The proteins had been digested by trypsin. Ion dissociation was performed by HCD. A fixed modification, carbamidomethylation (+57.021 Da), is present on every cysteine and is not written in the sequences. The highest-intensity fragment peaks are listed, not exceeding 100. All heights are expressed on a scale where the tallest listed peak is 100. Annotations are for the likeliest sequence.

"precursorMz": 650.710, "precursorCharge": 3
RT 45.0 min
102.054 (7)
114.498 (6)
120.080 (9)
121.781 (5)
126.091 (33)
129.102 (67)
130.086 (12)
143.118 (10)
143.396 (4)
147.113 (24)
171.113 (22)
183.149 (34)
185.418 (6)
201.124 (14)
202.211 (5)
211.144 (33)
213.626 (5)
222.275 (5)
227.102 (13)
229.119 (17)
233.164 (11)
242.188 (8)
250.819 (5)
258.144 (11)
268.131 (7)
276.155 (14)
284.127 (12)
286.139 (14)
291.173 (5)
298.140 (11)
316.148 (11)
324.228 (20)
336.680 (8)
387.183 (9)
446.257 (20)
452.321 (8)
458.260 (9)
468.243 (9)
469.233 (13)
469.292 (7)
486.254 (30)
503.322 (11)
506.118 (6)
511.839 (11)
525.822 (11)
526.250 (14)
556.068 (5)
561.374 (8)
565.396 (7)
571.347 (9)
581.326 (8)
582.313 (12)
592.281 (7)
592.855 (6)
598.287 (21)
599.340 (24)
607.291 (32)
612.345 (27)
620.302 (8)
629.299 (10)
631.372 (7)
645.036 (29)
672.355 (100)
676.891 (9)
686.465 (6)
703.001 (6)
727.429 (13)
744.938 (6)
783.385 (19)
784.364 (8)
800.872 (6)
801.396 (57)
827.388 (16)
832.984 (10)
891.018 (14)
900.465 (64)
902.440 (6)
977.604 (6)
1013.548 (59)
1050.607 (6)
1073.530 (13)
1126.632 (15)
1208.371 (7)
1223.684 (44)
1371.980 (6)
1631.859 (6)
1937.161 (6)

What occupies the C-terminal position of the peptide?
K = lysine.

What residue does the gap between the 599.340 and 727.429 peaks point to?
The gap equals 128.089 and corresponds to lysine (K), which has a residue mass of 128.095.

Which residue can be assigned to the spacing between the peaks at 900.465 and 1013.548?
Delta = 113.083; match: leucine or isoleucine (L/I) (residue mass 113.084).

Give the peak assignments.
y1+ 147.113; y2+ 276.155; y4+ 446.257; y6+ 672.355; y6++ 336.680; y7+ 801.396; y8+ 900.465; y9+ 1013.548; y10+ 1126.632; y11+ 1223.684; y11++ 612.345; y15++ 832.984; b1+ 171.113; b2+ 286.139; b3+ 387.183; b4+ 486.254; b5+ 599.340; b6+ 727.429; b8++ 469.292; b9++ 525.822; y1-H2O+ 129.102; y1-NH3+ 130.086; y7-H2O+ 783.385; y7-NH3+ 784.364; b2-H2O+ 268.131; b4-H2O+ 468.243; b4-NH3+ 469.233; b5-H2O+ 581.326; b5-NH3+ 582.313; b11-NH3++ 631.372; a1+ 143.118; a2+ 258.144; a4+ 458.260; a5+ 571.347; prec-NH3+++ 645.036; int. PL-CO 183.149; int. TV 201.124; int. PL 211.144; int. EP 227.102; int. VE 229.119; int. DTV-H2O 298.140; int. DTV 316.148; int. PLL 324.228; int. IKPL 452.321; int. PEGLE 526.250; imm(E) 102.054

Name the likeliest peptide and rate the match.
[+42.0106]-KDTVIKPLLVEPEGLEK, very strong, 99%

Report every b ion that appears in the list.
b1, b2, b3, b4, b5, b6, b8 and b9.

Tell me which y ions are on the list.
y1, y2, y4, y6, y7, y8, y9, y10, y11 and y15.

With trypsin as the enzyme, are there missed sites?
1: after K1.

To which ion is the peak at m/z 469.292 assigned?
The peak at m/z 469.292 is the ion b8++, which here means the first 8 residues (KDTVIKPL), charge 2+.